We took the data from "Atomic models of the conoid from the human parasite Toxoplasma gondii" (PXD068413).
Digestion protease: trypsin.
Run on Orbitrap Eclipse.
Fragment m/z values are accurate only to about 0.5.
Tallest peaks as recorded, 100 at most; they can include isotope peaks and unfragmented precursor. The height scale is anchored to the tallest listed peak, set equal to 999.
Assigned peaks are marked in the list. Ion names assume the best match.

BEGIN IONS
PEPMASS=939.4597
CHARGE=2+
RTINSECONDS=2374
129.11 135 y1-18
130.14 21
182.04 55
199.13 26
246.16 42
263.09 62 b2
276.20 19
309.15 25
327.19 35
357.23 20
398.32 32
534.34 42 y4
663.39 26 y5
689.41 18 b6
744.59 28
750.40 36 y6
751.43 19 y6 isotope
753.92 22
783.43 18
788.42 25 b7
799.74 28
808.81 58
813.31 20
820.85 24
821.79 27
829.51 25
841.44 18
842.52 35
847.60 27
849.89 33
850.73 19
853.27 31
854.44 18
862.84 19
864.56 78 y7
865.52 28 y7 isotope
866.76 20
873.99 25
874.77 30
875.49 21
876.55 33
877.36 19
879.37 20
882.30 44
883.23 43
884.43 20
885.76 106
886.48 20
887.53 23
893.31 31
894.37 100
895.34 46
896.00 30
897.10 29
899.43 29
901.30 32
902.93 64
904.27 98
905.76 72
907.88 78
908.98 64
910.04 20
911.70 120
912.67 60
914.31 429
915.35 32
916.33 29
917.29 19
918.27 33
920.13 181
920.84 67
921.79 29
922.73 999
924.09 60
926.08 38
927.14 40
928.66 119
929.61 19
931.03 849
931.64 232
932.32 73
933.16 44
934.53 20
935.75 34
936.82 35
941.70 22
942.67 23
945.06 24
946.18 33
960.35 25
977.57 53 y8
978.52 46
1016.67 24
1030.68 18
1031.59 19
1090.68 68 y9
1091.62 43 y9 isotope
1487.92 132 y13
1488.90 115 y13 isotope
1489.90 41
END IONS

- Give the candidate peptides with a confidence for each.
  DM[Oxidation]KPSNVLLNSEC[Carbamidomethyl]QVK
Estimated probability: 99%

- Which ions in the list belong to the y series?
  y4, y5, y6, y7, y8, y9 and y13.

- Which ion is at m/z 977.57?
  Peak m/z 977.57 -> y8: the last 8 residues (LNSECQVK), charge 1+.

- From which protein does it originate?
  Mitogen-activated protein kinase (TGME49_233010, S8GK09), residues 136 to 151.

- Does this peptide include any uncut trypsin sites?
  Zero.